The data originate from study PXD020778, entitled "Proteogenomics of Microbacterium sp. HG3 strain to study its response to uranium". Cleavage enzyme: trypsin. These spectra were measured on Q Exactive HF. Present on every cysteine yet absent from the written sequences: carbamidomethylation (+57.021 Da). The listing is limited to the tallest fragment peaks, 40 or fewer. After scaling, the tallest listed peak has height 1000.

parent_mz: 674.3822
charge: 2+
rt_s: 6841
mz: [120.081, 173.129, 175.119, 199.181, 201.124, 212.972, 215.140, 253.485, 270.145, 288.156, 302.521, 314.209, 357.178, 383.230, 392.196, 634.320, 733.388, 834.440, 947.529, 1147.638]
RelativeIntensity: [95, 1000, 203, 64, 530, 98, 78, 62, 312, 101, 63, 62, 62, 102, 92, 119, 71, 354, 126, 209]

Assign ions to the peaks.
392.20: y3, 634.32: y5, 733.39: y6, 834.44: y7, 947.53: y8, 1147.64: y10, 201.12: b2, 288.16: b3, 270.15: b3-18, 383.23: b4-18, 173.13: a2, 215.14: int LT, 314.21: int LSL, 357.18: int LEN

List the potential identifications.
SLSLLTVLENMK
Estimated confidence: 99%
Alternative assignments: nothing close